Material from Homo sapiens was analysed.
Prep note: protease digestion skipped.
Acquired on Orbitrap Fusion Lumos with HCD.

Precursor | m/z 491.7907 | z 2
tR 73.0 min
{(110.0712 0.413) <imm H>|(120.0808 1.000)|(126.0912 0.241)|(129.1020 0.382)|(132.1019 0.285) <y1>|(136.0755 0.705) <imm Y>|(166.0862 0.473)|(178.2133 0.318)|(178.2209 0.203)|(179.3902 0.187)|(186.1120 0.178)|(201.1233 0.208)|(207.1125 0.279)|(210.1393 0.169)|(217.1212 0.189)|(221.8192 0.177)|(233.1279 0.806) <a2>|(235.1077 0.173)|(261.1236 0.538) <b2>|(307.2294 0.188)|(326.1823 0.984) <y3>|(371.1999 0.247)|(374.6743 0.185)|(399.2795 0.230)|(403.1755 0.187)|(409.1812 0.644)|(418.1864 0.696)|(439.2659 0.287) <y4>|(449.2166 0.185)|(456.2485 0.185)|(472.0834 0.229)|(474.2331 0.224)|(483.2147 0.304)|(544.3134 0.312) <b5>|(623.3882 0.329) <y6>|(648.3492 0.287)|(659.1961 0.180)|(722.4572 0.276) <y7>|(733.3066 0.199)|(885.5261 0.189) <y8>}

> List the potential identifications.
PYVALIHGI
Confidence in the match: 0.99